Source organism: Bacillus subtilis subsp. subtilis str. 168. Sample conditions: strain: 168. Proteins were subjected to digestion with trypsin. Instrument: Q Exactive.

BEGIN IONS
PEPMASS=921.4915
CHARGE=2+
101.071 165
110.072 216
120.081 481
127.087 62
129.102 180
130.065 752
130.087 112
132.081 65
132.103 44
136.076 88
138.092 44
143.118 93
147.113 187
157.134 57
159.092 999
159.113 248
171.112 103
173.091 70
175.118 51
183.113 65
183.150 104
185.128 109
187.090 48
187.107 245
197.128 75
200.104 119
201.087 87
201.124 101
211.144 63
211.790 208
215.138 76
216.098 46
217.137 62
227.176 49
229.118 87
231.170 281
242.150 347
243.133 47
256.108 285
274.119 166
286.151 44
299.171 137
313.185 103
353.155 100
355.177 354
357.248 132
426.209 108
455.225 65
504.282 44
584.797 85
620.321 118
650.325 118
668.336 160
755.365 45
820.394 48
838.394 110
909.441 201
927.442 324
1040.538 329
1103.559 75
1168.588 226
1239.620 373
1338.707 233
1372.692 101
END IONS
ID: SQHTTLSTALQAVWSVL [very high]
PTMs: none | Calculated monoisotopic mass: 1840.9683 Da | From protein: Surfactin synthase subunit 3 (srfAC, Q08787) | Organism: Bacillus subtilis | Neutral mass: 1840.968 Da | Peptide ends: one end was not made by the enzyme | Order not fixed by the main ion series: S1-Q2, T4-L6, T8-A9, W14-S15
Labelled peaks:
- 101.071: imm. Q
- 110.072: imm. H
- 132.103: y1
- 159.092: imm. W
- 216.098: b2
- 231.170: y2
- 299.171: internal QAV
- 313.185: internal ALQ
- 353.155: b3
- 455.225: b9-H2O^2+
- 504.282: y4
- 584.797: b11^2+
- 620.321: b12^2+
- 650.325: b6-H2O
- 668.336: b6
- 755.365: b7
- 838.394: b8-H2O
- 909.441: b9-H2O
- 927.442: b9
- 1040.538: b10
- 1168.588: b11
- 1239.620: b12
- 1338.707: b13